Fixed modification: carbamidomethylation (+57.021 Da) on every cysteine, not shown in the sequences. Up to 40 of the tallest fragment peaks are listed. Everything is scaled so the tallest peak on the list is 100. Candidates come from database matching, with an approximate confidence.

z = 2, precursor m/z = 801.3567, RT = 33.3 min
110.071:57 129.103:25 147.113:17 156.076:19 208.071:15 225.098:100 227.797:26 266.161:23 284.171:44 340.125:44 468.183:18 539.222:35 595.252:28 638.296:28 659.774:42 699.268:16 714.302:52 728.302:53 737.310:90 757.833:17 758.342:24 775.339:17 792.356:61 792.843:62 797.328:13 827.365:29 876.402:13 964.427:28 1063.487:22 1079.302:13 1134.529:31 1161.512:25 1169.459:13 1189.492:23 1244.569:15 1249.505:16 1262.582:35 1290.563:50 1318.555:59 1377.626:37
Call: unidentified
Precursor neutral mass: 1600.699 Da

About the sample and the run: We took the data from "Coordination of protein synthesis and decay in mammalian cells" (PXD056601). Sample organism: Mus musculus. Enzymatic digestion was performed using trypsin. Peptides were fragmented with HCD and the spectra were recorded on Orbitrap Exploris 480.